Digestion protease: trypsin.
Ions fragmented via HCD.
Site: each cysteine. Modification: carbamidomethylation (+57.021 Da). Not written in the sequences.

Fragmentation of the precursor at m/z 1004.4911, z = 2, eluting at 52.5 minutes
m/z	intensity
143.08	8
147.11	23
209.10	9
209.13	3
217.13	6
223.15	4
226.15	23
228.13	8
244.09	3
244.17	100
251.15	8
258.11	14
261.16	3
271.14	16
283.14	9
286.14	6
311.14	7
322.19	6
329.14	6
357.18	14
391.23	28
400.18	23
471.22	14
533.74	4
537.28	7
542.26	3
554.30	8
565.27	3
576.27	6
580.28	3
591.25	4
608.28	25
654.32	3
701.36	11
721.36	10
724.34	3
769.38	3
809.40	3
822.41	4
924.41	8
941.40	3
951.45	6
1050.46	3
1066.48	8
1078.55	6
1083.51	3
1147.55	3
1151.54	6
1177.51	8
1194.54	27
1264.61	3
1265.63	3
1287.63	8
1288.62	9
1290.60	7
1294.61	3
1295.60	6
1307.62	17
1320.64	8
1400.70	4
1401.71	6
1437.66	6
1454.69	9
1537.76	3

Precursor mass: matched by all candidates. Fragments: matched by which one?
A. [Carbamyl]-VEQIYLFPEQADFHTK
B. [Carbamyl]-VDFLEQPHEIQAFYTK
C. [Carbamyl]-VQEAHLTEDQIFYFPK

Chosen: C ([Carbamyl]-VQEAHLTEDQIFYFPK). Ion types: b and y; matched: 3 for A, 3 for B and 23 for C.

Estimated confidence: firm
Fragment annotation: 143.08 [b1] | 147.11 [y1] | 209.10 [AH internal] | 223.15 [HL-CO internal] | 226.15 [y2-H2O] | 244.09 [DQ internal] | 244.17 [y2] | 251.15 [HL internal] | 258.11 [QE internal] | 261.16 [IF internal] | 271.14 [b2] | 283.14 [FY-CO internal] | 311.14 [FY internal] | 322.19 [AHL internal] | 329.14 [QEA internal] | 357.18 [DQI internal] | 391.23 [y3] | 400.18 [b3] | 471.22 [b4] | 533.74 [b9²⁺] | 537.28 [y4-NH3] | 554.30 [y4] | 580.28 [a5] | 591.25 [b5-NH3] | 608.28 [b5] | 654.32 [b11²⁺] | 701.36 [y5] | 721.36 [b6] | 769.38 [y12²⁺] | 822.41 [b7] | 951.45 [b8] | 1066.48 [b9] | 1177.51 [b10-NH3] | 1194.54 [b10] | 1287.63 [y10] | 1288.62 [y10 isotope] | 1290.60 [b11-NH3] | 1307.62 [b11] | 1400.70 [y11] | 1437.66 [b12-NH3] | 1454.69 [b12] | 1537.76 [y12]